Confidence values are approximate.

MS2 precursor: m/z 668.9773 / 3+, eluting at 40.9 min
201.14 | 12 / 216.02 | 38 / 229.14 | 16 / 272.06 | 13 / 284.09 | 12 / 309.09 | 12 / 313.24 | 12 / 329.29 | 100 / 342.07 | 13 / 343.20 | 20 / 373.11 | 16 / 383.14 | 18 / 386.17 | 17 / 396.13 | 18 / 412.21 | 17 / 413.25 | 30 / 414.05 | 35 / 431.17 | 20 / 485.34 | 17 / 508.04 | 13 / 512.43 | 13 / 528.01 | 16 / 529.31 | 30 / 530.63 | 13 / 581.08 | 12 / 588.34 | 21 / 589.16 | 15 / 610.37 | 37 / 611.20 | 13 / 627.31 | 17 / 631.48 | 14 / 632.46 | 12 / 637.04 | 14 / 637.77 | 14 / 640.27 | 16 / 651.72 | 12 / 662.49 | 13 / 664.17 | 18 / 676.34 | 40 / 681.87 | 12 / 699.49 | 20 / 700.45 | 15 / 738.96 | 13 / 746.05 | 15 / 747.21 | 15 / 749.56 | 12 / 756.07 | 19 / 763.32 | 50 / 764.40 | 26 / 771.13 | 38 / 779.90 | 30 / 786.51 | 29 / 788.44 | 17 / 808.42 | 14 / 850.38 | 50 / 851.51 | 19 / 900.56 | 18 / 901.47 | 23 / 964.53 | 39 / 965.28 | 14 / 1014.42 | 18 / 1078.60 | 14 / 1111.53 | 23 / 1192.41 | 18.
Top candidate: TNSGAPVWNNNSSM[+15.9949]TVGPR
P(correct): 99%
Modified residues: oxidation on M14; Calculated monoisotopic mass: 2003.9119 Da; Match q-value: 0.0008; Precursor neutral mass: 2003.910 Da; Peptide ends: one end was not made by the enzyme
Labelled peaks: y2 272.06, y3 329.29, y5 529.31, y6 676.34, y7 763.32, y8 850.38, y9 964.53, y10 1078.60, b2 216.02, b5 431.17, b7 627.31, b14^2 738.96, b5-H2O 413.25, b5-NH3 414.05, b7-NH3 610.37, b7-NH3 isotope 611.20, y7 isotope 764.40, y8 isotope 851.51

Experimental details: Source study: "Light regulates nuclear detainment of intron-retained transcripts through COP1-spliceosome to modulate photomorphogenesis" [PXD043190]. In terms of species, the sample is from Arabidopsis thaliana. Sample conditions: genotype: DCS5 overexpression (YFP tag); treatment: immunoprecipitation bait DCS5 (YFP tag). Proteolysis was carried out with trypsin. Mass spectrometer Orbitrap Fusion, fragmentation HCD. Fragment tolerance: 0.5 m/z.